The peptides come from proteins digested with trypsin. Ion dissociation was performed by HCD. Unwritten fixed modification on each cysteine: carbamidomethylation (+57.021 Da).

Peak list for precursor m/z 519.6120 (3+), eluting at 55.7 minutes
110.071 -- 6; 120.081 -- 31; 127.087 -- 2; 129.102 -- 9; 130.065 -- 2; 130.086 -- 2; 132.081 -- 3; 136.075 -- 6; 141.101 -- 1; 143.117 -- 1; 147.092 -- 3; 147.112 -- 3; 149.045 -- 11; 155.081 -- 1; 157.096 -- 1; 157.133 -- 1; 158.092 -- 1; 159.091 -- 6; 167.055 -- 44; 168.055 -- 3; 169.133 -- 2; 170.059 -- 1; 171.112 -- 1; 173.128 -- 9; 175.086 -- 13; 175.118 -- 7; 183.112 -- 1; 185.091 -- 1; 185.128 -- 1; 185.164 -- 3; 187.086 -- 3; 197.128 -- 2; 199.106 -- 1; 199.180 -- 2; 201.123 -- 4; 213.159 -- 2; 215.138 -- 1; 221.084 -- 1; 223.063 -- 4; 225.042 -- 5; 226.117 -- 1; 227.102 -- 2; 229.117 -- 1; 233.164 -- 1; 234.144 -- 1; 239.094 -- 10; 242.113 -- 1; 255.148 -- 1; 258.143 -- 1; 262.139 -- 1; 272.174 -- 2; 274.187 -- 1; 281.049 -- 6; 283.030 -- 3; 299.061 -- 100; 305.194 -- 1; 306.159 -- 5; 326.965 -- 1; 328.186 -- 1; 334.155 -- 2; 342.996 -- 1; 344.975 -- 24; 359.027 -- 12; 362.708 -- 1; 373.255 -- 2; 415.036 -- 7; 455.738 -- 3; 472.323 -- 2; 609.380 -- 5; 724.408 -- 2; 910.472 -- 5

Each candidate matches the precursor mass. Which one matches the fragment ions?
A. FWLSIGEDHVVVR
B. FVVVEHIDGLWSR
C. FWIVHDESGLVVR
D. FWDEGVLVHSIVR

A, peptide FWLSIGEDHVVVR. Matched b and y ions by option: 11 for A, 1 for B, 4 for C and 3 for D.

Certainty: firm
Assigned peaks: 120.08 is F immonium, 175.12 is y1, 159.09 is W immonium, 110.07 is H immonium, 306.16 is a2, 910.47 is y8, 609.38 is y5, 455.74 is y8 2+, 472.32 is y4, 373.26 is y3, 724.41 is y6, 334.16 is b2, 158.09 is y1-NH3, 274.19 is y2, 305.19 is y5 2+, 362.71 is y6 2+